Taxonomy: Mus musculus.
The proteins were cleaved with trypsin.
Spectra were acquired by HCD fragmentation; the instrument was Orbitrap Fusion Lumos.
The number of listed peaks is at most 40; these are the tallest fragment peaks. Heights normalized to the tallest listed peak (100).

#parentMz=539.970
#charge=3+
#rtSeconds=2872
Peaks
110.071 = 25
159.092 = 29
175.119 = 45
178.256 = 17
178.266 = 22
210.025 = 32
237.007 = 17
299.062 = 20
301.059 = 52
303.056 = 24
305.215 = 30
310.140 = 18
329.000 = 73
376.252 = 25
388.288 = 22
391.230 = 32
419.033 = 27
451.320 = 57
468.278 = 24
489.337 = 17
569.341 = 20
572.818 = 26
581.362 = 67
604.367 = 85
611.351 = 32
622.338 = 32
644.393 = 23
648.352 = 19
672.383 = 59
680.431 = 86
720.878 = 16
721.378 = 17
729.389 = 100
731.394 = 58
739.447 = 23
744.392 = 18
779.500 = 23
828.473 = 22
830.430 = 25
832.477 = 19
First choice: [+304.2071]-ALDLDSSC[+57.0215]K[+304.2071] picked at isotope +1
Estimated confidence: fair
Measured neutral mass: 1616.888 Da (M+1 peak)
Peak identities: y1 = 451.32; y2 = 611.35; b1 = 376.25; b2 = 489.34; b3 = 604.37; b5 = 832.48; intact tag = 305.22